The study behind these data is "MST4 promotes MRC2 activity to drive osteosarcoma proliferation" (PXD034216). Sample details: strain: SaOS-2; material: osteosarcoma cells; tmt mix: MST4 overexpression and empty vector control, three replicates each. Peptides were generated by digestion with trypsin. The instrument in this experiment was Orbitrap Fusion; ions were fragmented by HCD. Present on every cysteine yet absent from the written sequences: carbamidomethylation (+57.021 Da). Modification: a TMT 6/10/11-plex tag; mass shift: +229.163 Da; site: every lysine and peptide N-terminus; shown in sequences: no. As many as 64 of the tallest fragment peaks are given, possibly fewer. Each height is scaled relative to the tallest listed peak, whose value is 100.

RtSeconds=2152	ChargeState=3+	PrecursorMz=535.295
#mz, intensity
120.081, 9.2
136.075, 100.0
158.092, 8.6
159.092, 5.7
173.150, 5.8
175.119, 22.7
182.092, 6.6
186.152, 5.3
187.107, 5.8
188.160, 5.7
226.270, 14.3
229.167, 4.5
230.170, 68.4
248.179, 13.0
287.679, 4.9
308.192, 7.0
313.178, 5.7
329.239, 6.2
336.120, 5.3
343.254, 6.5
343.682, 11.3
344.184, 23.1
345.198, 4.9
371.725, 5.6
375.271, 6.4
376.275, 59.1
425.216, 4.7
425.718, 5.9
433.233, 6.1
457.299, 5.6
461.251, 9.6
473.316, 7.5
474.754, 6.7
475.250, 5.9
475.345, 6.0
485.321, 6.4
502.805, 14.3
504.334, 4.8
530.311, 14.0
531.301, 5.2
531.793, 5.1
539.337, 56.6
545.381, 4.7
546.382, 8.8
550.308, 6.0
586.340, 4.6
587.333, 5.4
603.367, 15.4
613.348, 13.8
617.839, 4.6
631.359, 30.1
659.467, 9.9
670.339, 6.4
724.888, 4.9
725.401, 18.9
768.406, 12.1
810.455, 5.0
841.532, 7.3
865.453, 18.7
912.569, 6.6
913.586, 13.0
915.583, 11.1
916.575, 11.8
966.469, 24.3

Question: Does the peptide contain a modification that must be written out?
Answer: No modifications to list.

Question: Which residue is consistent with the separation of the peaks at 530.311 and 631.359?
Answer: Spacing 101.048 -> threonine (T), residue mass 101.048.

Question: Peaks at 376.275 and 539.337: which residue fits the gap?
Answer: A difference of 163.062 is observed; it matches tyrosine (Y), residue mass 163.063.

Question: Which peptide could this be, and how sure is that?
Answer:
1. VGSGTYGDVYK: 0.99

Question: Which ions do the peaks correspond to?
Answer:
- y1 +K, 376.275
- y2 +Y, 539.337
- y5 +GDV, 810.455
- b1 +V, 329.239
- b4 +GSG, 530.311
- b5 +T, 631.359
- b8 +YGD, 966.469
- b5-H2O, 613.348
- a5, 603.367
- int. YGD, 336.120
- immonium Y, 136.075
- cleaved tag, 230.170

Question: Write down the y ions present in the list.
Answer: y1, y2 and y5.

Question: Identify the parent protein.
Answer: Mitogen-activated protein kinase kinase kinase kinase 5 (MAP4K5, Q9Y4K4), residues 26 to 36.